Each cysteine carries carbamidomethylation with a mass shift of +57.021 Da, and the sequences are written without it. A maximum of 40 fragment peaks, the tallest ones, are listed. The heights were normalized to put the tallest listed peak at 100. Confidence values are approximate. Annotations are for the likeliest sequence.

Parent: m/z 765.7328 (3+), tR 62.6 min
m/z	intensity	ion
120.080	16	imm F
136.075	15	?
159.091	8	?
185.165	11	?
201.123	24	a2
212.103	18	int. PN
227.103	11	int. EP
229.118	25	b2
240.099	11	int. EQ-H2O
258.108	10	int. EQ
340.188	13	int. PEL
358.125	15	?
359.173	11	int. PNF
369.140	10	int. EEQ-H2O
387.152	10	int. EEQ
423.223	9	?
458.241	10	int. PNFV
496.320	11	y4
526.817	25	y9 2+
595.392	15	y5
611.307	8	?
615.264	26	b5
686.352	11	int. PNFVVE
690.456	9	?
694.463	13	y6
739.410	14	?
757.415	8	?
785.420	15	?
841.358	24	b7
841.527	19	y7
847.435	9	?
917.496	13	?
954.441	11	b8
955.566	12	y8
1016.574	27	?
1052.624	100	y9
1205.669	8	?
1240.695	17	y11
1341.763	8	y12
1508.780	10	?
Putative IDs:
1. VEEQEPELTSTPNFVVEVIK(+8): almost certain
Precursor mass error: -0.3 ppm
Matched intensity: 72%
Bonds covered: 11 of 19
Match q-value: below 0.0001
Organism: Homo sapiens
Precursor neutral mass: 2294.177 Da
Stretches of unproven order: V1-E2, E3-E5, P6-E7, S10-T11, E17-K20

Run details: organism=Homo sapiens. Sample details: strain: PC-3; material: cells; extract: streptavidin pull-down of APEX-biotinylated proteins; silac mix: light empty-vector APEX control and heavy APEX-G3BP1. Enzymatic digestion was performed using trypsin. Recorded with HCD fragmentation (instrument: Orbitrap Fusion Lumos).